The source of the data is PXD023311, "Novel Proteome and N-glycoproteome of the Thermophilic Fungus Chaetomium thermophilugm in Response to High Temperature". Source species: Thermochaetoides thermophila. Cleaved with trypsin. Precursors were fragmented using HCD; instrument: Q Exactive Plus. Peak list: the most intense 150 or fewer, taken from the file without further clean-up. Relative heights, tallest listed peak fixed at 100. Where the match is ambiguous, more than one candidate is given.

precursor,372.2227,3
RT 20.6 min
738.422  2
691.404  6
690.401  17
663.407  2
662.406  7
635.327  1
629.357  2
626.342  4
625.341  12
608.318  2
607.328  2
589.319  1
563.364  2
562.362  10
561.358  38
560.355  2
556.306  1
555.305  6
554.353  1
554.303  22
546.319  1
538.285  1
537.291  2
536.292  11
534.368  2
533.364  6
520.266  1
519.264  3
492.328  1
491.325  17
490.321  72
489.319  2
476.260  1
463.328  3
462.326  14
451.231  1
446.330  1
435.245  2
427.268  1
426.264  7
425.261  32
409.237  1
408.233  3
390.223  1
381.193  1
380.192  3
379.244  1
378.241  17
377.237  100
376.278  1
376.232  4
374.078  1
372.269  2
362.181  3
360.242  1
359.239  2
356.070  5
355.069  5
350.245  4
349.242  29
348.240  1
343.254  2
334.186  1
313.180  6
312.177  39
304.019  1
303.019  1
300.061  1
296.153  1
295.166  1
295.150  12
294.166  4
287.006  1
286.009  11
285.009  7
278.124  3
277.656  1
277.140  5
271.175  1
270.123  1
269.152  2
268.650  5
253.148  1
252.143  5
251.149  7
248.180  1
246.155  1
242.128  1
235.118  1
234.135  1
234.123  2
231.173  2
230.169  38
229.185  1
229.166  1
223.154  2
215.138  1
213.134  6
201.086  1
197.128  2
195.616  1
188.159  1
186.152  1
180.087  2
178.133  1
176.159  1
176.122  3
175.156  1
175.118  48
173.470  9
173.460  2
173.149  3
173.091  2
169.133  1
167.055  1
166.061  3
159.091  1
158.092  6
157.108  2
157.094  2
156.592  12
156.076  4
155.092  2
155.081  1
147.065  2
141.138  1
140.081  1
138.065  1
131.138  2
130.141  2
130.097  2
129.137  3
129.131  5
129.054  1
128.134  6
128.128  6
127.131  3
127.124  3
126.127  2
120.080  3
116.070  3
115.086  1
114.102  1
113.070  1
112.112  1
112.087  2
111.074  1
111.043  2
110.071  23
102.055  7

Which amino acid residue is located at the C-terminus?
That is arginine (R).

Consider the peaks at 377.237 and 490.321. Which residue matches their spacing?
It works out to 113.084, which fits leucine or isoleucine (L/I) (residue mass 113.084).

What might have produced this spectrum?
(+229.16)-FLAELHR, probability 99%

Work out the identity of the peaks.
175.118 → y1
312.177 → y2
156.592 → y2^2+
425.261 → y3
213.134 → y3^2+
554.303 → y4
277.656 → y4^2+
625.341 → y5
738.422 → y6
377.237 → b1
490.321 → b2
561.358 → b3
690.401 → b4
157.108 → y1-H2O
158.092 → y1-NH3
294.166 → y2-H2O
295.150 → y2-NH3
408.233 → y3-NH3
536.292 → y4-H2O
268.650 → y4-H2O^2+
607.328 → y5-H2O
608.318 → y5-NH3
349.242 → a1
462.326 → a2
533.364 → a3
662.406 → a4
173.091 → internal AE-CO
201.086 → internal AE
223.154 → internal LH-CO
251.149 → internal LH
362.181 → internal ELH-H2O
380.192 → internal ELH
451.231 → internal AELH
102.055 → immonium E
110.071 → immonium H
112.087 → immonium R-NH3
120.080 → immonium F
230.169 → whole tag
126.127 → reporter
127.124 → reporter
127.131 → reporter
128.128 → reporter
128.134 → reporter
129.131 → reporter
129.137 → reporter
130.141 → reporter
131.138 → reporter
111.074 → immonium H M+1
157.094 → y2^2+ M+1
176.122 → y1 M+1
231.173 → whole tag M+1
269.152 → y4-H2O^2+ M+1
296.153 → y2-NH3 M+1
313.180 → y2 M+1
350.245 → a1 M+1
378.241 → b1 M+1
379.244 → b1 M+2
381.193 → internal ELH M+1
409.237 → y3-NH3 M+1
426.264 → y3 M+1
427.268 → y3 M+2
463.328 → a2 M+1
491.325 → b2 M+1
492.328 → b2 M+2
534.368 → a3 M+1
537.291 → y4-H2O M+1
555.305 → y4 M+1
556.306 → y4 M+2
562.362 → b3 M+1
563.364 → b3 M+2
626.342 → y5 M+1
663.407 → a4 M+1
691.404 → b4 M+1

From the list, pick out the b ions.
b1, b2, b3 and b4.